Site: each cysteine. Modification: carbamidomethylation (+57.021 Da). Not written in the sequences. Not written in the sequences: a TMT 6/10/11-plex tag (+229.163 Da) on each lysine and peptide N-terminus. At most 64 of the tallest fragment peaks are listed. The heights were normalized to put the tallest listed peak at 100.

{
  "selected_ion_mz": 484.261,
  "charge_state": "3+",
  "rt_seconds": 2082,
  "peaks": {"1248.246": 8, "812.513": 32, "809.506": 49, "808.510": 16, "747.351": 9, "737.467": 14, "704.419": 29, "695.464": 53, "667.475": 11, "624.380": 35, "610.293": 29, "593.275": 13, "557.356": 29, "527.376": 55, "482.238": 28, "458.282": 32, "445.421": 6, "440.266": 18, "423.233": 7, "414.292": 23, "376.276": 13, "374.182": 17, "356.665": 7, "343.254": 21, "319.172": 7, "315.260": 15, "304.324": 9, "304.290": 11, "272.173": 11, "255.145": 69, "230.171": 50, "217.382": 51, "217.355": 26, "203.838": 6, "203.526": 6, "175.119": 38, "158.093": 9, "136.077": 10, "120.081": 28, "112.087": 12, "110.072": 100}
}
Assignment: IDVFHQYSGR (prob. 99%)
Modifications: only the fixed ones
Calculated monoisotopic mass: 1449.7568 Da
Protein: Protein S100-B (S100b, P04631)
Residues: 12-21
Peptide ends: one end was not made by the enzyme
Order not fixed by the main ion series: S8-G9
Peak identities:
  110.07 Imm-H
  112.09 Imm-R-NH3
  120.08 Imm-F
  136.08 Imm-Y
  158.09 y1-NH3
  175.12 y1
  230.17 intact tag
  315.26 a1
  319.17 y3
  343.25 b1
  374.18 y6++
  440.27 b2-H2O
  458.28 b2
  482.24 y4
  557.36 b3
  593.28 y5-NH3
  610.29 y5
  704.42 b4
  747.35 y6

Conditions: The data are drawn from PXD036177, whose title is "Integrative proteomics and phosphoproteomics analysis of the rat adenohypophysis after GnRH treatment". Sample source (organism): Rattus norvegicus. Sample details: material: adenohypophysis; multiplexed conditions: negative control and GnRH (gonadorelin) treated. Protease: trypsin. Which instrument and fragmentation? Q Exactive HF and HCD.